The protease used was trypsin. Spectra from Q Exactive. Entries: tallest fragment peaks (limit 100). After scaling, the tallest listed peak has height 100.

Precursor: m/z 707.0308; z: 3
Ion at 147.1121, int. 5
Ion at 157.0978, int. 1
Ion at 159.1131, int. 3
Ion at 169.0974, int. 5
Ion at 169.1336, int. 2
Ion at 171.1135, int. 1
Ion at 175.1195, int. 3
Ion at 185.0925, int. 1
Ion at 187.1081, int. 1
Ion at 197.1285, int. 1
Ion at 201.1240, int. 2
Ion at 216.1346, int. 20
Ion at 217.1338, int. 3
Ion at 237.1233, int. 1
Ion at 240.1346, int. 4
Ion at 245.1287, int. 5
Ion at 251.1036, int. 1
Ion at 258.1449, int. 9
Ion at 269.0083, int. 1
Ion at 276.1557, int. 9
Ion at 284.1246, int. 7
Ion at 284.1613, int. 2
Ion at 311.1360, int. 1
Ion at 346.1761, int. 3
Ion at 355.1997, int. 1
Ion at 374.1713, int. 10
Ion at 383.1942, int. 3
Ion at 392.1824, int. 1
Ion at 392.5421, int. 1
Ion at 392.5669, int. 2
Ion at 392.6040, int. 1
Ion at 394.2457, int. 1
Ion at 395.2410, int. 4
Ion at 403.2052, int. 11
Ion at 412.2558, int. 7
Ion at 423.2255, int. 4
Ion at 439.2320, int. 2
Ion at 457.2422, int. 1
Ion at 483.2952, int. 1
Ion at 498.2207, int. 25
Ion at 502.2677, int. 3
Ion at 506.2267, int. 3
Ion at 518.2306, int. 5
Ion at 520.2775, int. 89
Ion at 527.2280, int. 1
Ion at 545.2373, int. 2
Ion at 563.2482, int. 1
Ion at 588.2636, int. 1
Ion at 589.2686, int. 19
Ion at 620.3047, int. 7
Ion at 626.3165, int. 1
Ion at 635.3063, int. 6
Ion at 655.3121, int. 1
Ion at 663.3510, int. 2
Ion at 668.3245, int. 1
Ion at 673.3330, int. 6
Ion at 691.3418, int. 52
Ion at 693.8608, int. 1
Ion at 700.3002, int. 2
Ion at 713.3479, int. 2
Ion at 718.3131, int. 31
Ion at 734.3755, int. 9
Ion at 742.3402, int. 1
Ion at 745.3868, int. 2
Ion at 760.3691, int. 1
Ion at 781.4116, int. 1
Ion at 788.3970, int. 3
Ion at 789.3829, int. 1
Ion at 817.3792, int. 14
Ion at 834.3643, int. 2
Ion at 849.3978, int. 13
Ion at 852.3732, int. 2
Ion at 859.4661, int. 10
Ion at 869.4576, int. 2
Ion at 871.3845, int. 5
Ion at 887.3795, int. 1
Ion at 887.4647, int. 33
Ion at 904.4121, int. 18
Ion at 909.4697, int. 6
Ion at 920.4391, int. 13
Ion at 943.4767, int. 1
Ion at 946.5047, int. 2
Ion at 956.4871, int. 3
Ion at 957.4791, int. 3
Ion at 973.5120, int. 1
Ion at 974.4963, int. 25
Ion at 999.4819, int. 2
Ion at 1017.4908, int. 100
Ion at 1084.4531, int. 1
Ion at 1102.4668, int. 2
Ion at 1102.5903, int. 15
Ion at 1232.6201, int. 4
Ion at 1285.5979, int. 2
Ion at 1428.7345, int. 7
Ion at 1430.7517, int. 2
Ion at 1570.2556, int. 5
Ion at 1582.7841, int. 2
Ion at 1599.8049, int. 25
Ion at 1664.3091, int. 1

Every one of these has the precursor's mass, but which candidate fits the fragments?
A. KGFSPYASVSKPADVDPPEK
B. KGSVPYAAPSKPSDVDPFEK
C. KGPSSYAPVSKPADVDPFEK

C.

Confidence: very strong, 99%
Assigned peaks: 1017.4908 y9 | 520.2775 y4 | 691.3418 b7 | 887.4647 b9 | 1599.8049 b16 | 974.4963 b10 | 498.2207 int. PADVD | 216.1346 int. SK | 1102.5903 b11 | 849.3978 y7 | 920.4391 y8 | 859.4661 a9 | 374.1713 int. PFE | 276.1557 y2 | 258.1449 y2-H2O | 734.3755 y6 | 1428.7345 y13 | 620.3047 b6 | 412.2558 int. PVSK | 284.1246 int. PAD | 673.3330 b7-H2O | 635.3063 y5 | 169.0974 b2-NH3 | 245.1287 int. PF | 147.1121 y1 | 423.2255 y3 | 1232.6201 y11 | 506.2267 int. PSSYA | 502.2677 y4-H2O | 956.4871 b10-H2O | 159.1131 int. VS-CO | 383.1942 int. PADV | 217.1338 int. PF-CO | 346.1761 b7++ | 788.3970 b8 | 999.4819 y9-H2O | 284.1613 int. PVS | 1582.7841 b16-NH3 | 663.3510 a7 | 869.4576 b9-H2O | 169.1336 int. PV-CO | 946.5047 a10 | 439.2320 b5-H2O | 355.1997 int. APVS | 457.2422 b5 | 251.1036 int. SY | 187.1081 int. VS | 197.1285 int. PV | 157.0978 int. PS-CO | 185.0925 int. PS
Another precursor seems to contribute: EKTNDYTYSLSVEADNNR, 3+, precursor 706.99. Ions: 175.1195 y1 | 403.2052 y3 | 518.2306 y4 | 588.2636 b5 | 589.2686 y5 | 718.3131 y6 | 817.3792 y7 | 852.3732 b7 | 904.4121 y8 | 1102.4668 b9